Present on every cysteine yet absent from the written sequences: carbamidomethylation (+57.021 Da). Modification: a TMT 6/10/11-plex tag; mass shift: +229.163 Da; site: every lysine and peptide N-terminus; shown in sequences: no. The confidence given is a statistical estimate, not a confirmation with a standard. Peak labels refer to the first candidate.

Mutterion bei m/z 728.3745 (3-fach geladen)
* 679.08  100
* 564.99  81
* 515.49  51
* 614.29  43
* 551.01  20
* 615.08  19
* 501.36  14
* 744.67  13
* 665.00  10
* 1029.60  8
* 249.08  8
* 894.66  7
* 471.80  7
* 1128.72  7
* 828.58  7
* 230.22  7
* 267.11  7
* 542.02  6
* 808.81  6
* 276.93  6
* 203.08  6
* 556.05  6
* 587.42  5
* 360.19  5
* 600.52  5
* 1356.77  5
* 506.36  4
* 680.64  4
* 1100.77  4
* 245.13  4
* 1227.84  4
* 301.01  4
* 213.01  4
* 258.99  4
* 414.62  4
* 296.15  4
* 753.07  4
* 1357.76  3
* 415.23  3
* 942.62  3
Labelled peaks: [(267.11, "y2 +M[+15.9949]T"), (587.42, "b1 +K"), (828.58, "b3 +IQ"), (942.62, "b5 +GG"), (471.80, "b5²⁺"), (1029.60, "b6 +S"), (515.49, "b6²⁺"), (1128.72, "b7 +V"), (564.99, "b7²⁺"), (1227.84, "b8 +V"), (614.29, "b8²⁺"), (1356.77, "b9 +E"), (679.08, "b9²⁺"), (744.67, "b10²⁺ +M"), (894.66, "b13²⁺ +QGD"), (249.08, "y2-H2O"), (1100.77, "a7"), (1357.76, "b9 iso1")]
Best match: KIQGGSVVEMQGDEM[+15.9949]T (prob. 0.99)
Theoretical neutral mass: 2182.1016 Da
Bond coverage: 10 of 15
Species: Mus musculus
Observed mass: 2182.102 Da

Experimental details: Taxonomy: Mus musculus. Mice were treated with chemotherapy (doxorubicin, cyclophosphamide and paclitaxel) to relate intestinal inflammation, gut microbiome changes and cognitive changes. Proteins were quantified in one TMT multiplex combining treated and control samples, split into basic-pH super-fractions. Cleavage enzyme: trypsin. The peptides were measured on Orbitrap Eclipse. Expect fragment mass errors of up to 0.5 m/z.